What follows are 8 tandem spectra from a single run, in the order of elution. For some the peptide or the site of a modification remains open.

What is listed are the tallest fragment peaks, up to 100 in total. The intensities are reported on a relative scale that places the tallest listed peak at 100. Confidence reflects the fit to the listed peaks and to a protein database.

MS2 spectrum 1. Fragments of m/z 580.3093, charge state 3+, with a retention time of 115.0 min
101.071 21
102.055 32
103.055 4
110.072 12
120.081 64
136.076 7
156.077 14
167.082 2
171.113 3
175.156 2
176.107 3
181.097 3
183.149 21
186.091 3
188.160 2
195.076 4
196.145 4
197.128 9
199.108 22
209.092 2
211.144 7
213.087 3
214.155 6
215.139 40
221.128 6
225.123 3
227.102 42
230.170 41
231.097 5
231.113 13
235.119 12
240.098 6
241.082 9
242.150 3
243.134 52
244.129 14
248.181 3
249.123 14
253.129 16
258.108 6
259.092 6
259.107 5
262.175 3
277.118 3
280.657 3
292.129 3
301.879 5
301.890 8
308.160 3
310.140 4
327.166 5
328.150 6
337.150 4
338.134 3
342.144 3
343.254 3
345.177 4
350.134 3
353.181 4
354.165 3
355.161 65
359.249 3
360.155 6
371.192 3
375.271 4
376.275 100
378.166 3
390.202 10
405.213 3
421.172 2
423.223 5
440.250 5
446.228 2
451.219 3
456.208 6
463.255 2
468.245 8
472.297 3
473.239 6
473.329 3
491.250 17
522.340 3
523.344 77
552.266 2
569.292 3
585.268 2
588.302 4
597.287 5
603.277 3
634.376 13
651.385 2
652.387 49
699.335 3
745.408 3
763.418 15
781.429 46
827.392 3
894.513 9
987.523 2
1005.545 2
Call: IEFTPEQIEEFK[+229.1629], probability 0.99
Explained peaks:
ion	m/z
immonium Q	101.07
immonium E	102.06
immonium F	120.08
int. TP-28	171.11
int. TP-18	181.10
int. TP	199.11
int. PE-18	209.09
int. QI-28	214.16
a2	215.14
int. FT-28	221.13
b2-18	225.12
int. PE	227.10
intact tag	230.17
int. EE-28	231.10
int. FT-18	231.11
int. EQ-18	240.10
int. EE-18	241.08
int. QI	242.15
b2	243.13
int. FT	249.12
int. EQ	258.11
int. EE	259.09
int. EF-18	259.11
y2^2	262.18
int. EF	277.12
int. TPE-18	310.14
int. TPE	328.15
int. PEQ-18	337.15
int. EQI-18	353.18
int. PEQ	355.16
y1-17	359.25
int. EFT-18	360.16
int. EQI	371.19
y1	376.28
int. EFT	378.17
b3	390.20
int. TPEQ	456.21
a4	463.26
int. PEQI	468.25
b4-18	473.24
b4	491.25
y2	523.34
b5	588.30
int. PEQIE	597.29
y3-18	634.38
y3	652.39
b6-18	699.34
y4-18	763.42
y4	781.43
b7-18	827.39
y5	894.51
y6-17	1005.55

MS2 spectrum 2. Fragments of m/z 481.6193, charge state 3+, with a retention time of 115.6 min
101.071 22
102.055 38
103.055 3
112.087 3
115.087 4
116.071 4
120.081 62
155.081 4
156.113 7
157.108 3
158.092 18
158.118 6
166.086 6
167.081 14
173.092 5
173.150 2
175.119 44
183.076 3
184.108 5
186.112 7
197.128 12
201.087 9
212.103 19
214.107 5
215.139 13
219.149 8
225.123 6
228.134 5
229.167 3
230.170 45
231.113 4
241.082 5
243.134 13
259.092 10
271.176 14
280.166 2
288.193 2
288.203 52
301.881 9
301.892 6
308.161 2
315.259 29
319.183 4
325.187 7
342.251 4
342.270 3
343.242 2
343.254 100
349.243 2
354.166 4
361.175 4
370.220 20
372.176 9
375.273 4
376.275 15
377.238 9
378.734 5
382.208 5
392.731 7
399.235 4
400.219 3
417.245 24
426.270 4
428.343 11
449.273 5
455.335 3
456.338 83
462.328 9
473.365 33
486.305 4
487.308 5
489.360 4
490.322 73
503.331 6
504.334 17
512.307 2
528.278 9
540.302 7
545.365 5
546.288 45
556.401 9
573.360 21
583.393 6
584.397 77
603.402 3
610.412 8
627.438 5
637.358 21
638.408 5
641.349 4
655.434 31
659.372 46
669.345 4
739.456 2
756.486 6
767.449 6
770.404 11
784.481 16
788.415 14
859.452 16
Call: [+229.1629]-LLQAEIEELR, probability 0.50; or [+229.1629]-LLQAELEELR, probability 0.50
Explained peaks (best match):
ion	m/z
immonium Q	101.07
immonium E	102.06
immonium R-17	112.09
y1-18	157.11
y1-17	158.09
int. AE-28	173.09
y1	175.12
int. AE-18	183.08
int. AE	201.09
int. EI-28	215.14
int. EI-18	225.12
intact tag	230.17
int. EE-18	241.08
int. EI	243.13
int. EE	259.09
y2-17	271.18
y2	288.20
a1	315.26
b1	343.25
int. EIE-18	354.17
int. EIE	372.18
y3-18	399.24
y3-17	400.22
y3	417.25
a2	428.34
b2	456.34
y4-18	528.28
y4	546.29
a3	556.40
b3	584.40
a4	627.44
b4-17	638.41
b4	655.43
y5	659.37
a5	756.49
b5-17	767.45
y6-18	770.40
b5	784.48
y6	788.42
y7	859.45

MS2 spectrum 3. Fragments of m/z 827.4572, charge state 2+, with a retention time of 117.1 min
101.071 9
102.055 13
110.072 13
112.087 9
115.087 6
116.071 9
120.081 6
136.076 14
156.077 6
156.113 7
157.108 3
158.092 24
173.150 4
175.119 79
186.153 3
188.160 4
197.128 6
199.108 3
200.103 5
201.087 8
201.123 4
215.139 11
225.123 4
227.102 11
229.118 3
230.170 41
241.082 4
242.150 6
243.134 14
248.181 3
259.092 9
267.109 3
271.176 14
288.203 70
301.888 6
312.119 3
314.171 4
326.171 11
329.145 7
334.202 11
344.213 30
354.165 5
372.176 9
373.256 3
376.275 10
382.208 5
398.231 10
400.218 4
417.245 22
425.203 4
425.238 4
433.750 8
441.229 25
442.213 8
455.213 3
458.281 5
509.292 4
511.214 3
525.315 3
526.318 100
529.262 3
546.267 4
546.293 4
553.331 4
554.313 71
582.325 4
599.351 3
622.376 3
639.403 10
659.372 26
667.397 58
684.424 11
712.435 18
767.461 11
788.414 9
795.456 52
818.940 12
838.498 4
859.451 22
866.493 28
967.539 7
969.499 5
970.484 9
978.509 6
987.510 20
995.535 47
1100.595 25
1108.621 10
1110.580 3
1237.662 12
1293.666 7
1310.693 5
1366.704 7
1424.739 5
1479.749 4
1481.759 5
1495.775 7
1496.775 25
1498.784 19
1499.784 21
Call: [+229.1629]-NN[-17.0265]LLQAELEELR, probability 0.75
Explained peaks:
ion	m/z
immonium Q	101.07
immonium E	102.06
immonium R-17	112.09
y1-18	157.11
y1-17	158.09
y1	175.12
int. QA	200.10
int. AE	201.09
int. EL-28	215.14
int. EL-18	225.12
intact tag	230.17
int. EE-18	241.08
int. LQ	242.15
int. EL	243.13
int. EE	259.09
y2-17	271.18
y2	288.20
int. AEL	314.17
int. QAE	329.15
b1	344.21
int. ELE-18	354.17
int. ELE	372.18
y3-17	400.22
y3	417.25
b2	441.23
a3	526.32
y4-17	529.26
y4	546.29
b3	554.31
a4	639.40
y5	659.37
b4	667.40
a5	767.46
y6	788.41
b5	795.46
p-17^2	818.94
a6	838.50
y7	859.45
b6	866.49
a7	967.54
y8-18	969.50
y8-17	970.48
b7-17	978.51
y8	987.51
b7	995.54
y9	1100.60
b8	1108.62
b9	1237.66
y11-17	1293.67
y11	1310.69
b10	1366.70

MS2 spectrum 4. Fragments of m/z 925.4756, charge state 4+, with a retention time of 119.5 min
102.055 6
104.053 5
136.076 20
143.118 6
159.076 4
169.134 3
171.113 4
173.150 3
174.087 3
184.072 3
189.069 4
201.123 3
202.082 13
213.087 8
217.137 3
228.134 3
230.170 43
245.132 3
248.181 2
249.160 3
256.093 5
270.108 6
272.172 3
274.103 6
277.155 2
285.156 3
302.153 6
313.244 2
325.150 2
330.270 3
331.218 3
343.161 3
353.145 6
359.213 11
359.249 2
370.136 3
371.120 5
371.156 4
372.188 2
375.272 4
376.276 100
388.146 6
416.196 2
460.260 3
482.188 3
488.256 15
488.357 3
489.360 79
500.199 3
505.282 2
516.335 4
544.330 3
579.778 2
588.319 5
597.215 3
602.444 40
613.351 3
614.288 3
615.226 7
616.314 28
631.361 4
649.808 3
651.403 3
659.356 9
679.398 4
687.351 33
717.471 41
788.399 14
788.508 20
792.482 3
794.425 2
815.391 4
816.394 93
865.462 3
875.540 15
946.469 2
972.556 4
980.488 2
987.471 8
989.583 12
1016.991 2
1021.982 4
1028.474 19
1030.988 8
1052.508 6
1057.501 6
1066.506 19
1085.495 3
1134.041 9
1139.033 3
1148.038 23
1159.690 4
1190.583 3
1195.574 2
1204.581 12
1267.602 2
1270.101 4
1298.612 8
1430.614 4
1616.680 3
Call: [+229.1629]-EEQAEPDGTEDADK[+229.1629]SAYLMGLNSADLLK[+229.1629] as its M+1 isotope, probability 0.99
Explained peaks:
ion	m/z
immonium E	102.06
immonium M	104.05
immonium Y	136.08
int. GL-28	143.12
int. GT	159.08
int. GL	171.11
int. NS-28	174.09
int. NS-18	184.07
int. MG	189.07
int. NS	202.08
int. PD	213.09
int. LM-28	217.14
int. LN	228.13
intact tag	230.17
int. LM	245.13
int. YL-28	249.16
int. DGT-18	256.09
int. PDG	270.11
int. DGT	274.10
int. YL	277.16
int. GLN	285.16
int. LMG	302.15
a1	331.22
b1	359.21
y1-17	359.25
int. PDGT	371.16
int. GLNS	372.19
y1	376.28
int. NSAD	388.15
int. MGLN	416.20
a2	460.26
b2	488.26
y2	489.36
int. PDGTE	500.20
int. K[+229.1629]SA	516.34
int. ADK[+229.1629]	544.33
a3	588.32
y3	602.44
int. PDGTED	615.23
b3	616.31
int. ADK[+229.1629]S	631.36
a4	659.36
int. K[+229.1629]SAY	679.40
b4	687.35
y4	717.47
a5	788.40
y5	788.51
b5	816.39
y6	875.54
y7-17	972.56
b14^2	987.47
y7	989.58
b15-18^2	1021.98
b7	1028.47
b15^2	1030.99
b16-18^2	1057.50
b16^2	1066.51
b8	1085.50
b17-18^2	1139.03
b17^2	1148.04
y9	1159.69
b18-18^2	1195.57
b18^2	1204.58
b19^2	1270.10
b20^2	1298.61
b11	1430.61
b13	1616.68

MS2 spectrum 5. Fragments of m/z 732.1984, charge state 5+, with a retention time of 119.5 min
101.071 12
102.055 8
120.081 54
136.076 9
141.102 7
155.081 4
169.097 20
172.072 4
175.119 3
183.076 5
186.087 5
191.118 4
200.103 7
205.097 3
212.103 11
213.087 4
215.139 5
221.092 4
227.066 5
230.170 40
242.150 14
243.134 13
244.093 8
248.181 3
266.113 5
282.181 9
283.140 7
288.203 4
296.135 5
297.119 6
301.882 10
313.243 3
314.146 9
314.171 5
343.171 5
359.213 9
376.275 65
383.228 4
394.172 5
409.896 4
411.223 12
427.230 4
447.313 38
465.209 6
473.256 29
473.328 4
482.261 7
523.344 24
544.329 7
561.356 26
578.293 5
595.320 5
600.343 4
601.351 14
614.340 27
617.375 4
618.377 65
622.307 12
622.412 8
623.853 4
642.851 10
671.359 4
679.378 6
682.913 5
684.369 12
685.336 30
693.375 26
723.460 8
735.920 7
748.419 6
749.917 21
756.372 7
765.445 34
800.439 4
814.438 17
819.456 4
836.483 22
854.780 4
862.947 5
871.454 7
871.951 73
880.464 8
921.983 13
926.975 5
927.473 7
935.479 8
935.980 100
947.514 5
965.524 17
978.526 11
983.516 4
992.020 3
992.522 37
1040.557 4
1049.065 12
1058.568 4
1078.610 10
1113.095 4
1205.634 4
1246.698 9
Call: [+229.1629]-ENPN[+0.9840]ANK[+229.1629]GTLEDQIIQANPALEAFGNAK[+229.1629] as its M+1 isotope, probability 0.90
Explained peaks:
ion	m/z
immonium Q	101.07
immonium E	102.06
immonium F	120.08
int. PA-28	141.10
int. PA	169.10
int. GN	172.07
int. AN	186.09
int. QA	200.10
int. FG	205.10
int. NP	212.10
int. PN[+0.9840]	213.09
int. TL	215.14
intact tag	230.17
int. QI	242.15
int. LE	243.13
int. DQ	244.09
int. PAL	282.18
int. ANP	283.14
int. QAN	314.15
int. ALE	314.17
b1	359.21
y1	376.28
y5^2	383.23
int. PALE	411.22
int. IQAN	427.23
y2	447.31
b2	473.26
int. PALEA	482.26
y3-17	544.33
y3	561.36
y4-17	601.35
b7^2	614.34
y4	618.38
y10^2	623.85
b8^2	642.85
b9-18^2	684.37
b4	685.34
b9^2	693.38
y5-17	748.42
b10^2	749.92
b5	756.37
y5	765.45
b11^2	814.44
y6-17	819.46
y6	836.48
b12-18^2	862.95
b12^2	871.95
b13-18^2	926.98
b13-17^2	927.47
b13^2	935.98
y7-18	947.51
y7	965.52
b14-18^2	983.52
b14^2	992.52
b15-17^2	1040.56
b15^2	1049.07
y8	1078.61
b16^2	1113.10
b18^2	1205.63
y10	1246.70

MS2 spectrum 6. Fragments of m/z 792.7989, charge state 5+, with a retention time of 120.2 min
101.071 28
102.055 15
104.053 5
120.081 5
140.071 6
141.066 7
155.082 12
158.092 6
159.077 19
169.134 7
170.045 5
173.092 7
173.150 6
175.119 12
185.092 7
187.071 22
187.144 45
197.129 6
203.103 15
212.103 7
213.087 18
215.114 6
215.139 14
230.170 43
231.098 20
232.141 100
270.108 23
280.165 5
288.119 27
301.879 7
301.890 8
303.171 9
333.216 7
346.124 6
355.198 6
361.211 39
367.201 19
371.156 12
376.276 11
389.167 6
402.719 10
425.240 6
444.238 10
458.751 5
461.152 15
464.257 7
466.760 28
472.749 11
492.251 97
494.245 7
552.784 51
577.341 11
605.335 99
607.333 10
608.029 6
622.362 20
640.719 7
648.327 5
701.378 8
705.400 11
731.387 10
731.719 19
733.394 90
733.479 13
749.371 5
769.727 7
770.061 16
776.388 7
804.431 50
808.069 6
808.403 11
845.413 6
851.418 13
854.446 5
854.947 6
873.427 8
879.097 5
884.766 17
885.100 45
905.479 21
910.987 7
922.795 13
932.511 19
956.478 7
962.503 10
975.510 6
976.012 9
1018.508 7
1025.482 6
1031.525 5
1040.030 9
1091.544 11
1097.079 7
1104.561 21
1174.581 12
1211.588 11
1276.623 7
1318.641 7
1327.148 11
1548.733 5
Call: [+229.1629]-MMLQATGETITEDDIEELMK[+229.1629]DGDK[+229.1629]NNDGR as its M+3 isotope, probability 0.99
Explained peaks:
ion	m/z
immonium Q	101.07
immonium E	102.06
immonium M	104.05
int. TG-18	141.07
int. AT-18	155.08
y1-17	158.09
int. TG	159.08
int. AT	173.09
y1	175.12
int. GE	187.07
int. TI-28	187.14
int. TI-18	197.13
int. ET-28	203.10
int. ET-18	213.09
y2-17	215.11
int. TI	215.14
intact tag	230.17
int. ET	231.10
y2	232.14
int. TGE-18	270.11
int. TGE	288.12
a1	333.22
int. TED	346.12
b1	361.21
int. TGET	389.17
int. TEDD	461.15
a2	464.26
y6^2	466.76
b2	492.25
y8^2	552.78
a3	577.34
b3	605.34
int. DK[+229.1629]NN	701.38
a4	705.40
y15^3	731.39
y15^3 M+1	731.72
b4	733.39
y16^3	769.73
y16^3 M+1	770.06
b5	804.43
y17^3	808.07
y17^3 M+1	808.40
y11^2	854.45
y11^2 M+1	854.95
y19^3	884.77
y19^3 M+1	885.10
b6	905.48
y12^2	910.99
y6	932.51
b7	962.50
y13^2	975.51
y13^2 M+1	976.01
y14-17^2	1031.53
y14^2	1040.03
b8	1091.54
y8	1104.56
b9-18	1174.58

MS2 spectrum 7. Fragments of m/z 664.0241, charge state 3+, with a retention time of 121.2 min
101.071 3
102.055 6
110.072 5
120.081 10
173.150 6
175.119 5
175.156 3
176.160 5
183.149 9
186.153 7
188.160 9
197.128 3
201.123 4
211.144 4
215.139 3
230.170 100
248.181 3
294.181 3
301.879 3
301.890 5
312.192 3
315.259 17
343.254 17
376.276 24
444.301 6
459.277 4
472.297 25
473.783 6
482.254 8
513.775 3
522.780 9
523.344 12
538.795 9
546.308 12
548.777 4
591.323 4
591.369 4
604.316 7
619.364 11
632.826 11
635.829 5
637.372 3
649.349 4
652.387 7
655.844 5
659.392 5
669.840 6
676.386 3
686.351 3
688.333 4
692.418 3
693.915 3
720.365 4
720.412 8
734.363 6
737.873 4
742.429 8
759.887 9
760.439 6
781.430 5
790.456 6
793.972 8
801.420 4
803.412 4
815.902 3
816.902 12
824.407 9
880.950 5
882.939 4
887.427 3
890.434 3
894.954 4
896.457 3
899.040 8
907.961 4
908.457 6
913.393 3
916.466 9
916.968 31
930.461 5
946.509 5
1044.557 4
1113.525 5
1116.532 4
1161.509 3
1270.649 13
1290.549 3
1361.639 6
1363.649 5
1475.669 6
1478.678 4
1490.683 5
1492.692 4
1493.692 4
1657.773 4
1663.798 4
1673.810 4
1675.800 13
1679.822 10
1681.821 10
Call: [+229.1629]-IEFTPEQIEEFK[+229.1629] + a sodium ion in place of a proton (+21.982 Da) (site open), probability 0.90
Explained peaks:
ion	m/z
immonium Q	101.07
immonium E	102.06
immonium F	120.08
intact tag	230.17
a1	315.26
b1	343.25
y1	376.28
a2	444.30
b2	472.30
y6-18^2	513.78
y6^2	522.78
y2	523.34
a3	591.37
b3	619.36
y8^2	635.83
y3	652.39
y9^2	686.35
a4	692.42
b4	720.41
y10^2	759.89
y4	803.41
y11^2	824.41
b6	946.51
y6	1044.56
y8	1270.65

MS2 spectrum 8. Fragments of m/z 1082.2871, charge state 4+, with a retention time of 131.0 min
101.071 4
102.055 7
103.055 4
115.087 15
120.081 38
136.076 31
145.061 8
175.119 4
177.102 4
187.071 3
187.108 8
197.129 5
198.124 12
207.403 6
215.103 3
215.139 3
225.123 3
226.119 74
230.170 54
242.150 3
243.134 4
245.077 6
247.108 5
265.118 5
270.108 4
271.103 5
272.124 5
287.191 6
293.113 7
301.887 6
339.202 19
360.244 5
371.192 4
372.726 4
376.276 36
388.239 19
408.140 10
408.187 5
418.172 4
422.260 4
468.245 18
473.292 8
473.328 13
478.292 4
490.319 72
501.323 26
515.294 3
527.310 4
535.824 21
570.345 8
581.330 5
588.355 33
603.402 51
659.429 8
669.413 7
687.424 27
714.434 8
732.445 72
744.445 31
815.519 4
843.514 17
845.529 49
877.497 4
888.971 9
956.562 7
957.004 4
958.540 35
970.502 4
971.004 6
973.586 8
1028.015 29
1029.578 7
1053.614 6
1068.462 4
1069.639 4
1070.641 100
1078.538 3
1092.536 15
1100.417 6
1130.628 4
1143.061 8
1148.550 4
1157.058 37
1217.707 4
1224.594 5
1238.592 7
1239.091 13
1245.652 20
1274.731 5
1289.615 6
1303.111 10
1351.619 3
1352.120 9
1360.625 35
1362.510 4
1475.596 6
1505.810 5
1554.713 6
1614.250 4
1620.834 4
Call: [+229.1629]-GTISVGVDATDLFDRYDEEYEDVSGSGFPQIEINK[+229.1629] as its M+2 isotope, probability 0.99
Explained peaks:
ion	m/z
immonium Q	101.07
immonium E	102.06
immonium F	120.08
immonium Y	136.08
int. SG	145.06
int. DA	187.07
int. SV	187.11
int. TI-18	197.13
int. PQ-28	198.12
int. VD	215.10
int. TI	215.14
int. IE-18	225.12
int. PQ	226.12
intact tag	230.17
int. QI	242.15
int. IE	243.13
int. DE	245.08
int. EY-28	265.12
int. GVD	272.12
b1	287.19
int. EY	293.11
int. PQI	339.20
a2	360.24
int. QIE	371.19
y1	376.28
b2	388.24
int. YDE	408.14
int. PQIE	468.25
y2-17	473.29
a3	473.33
y6-18^2	478.29
y2	490.32
b3	501.32
y7-17^2	527.31
y7^2	535.82
b4-18	570.35
int. PQIEI	581.33
b4	588.36
y3	603.40
a5	659.43
b5-18	669.41
b5	687.42
y4-18	714.43
y4	732.45
b6	744.45
a7	815.52
b7	843.51
y5	845.53
b15^2	888.97
y6-17	956.56
b8	958.54
b16^2	970.50
b16^2 M+1	971.00
y6	973.59
b17^2	1028.02
b9	1029.58
y7-17	1053.61
y7	1070.64
b18^2	1092.54
b10	1130.63
b19-17^2	1148.55
b19^2	1157.06
y8	1217.71
b20^2	1238.59
b20^2 M+1	1239.09
b11	1245.65
y9	1274.73
b21^2	1303.11
b22-18^2	1351.62
b22-17^2	1352.12
b22^2	1360.63
b13	1505.81
b14	1620.83

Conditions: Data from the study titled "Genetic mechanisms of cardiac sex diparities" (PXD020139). Source organism: Mus musculus. Conditions of this sample: material: heart; mixed conditions: sexes and strains or genotypes in one TMT set; fraction: 3. The peptides come from proteins digested with trypsin. Instrument: Q Exactive HF, HCD.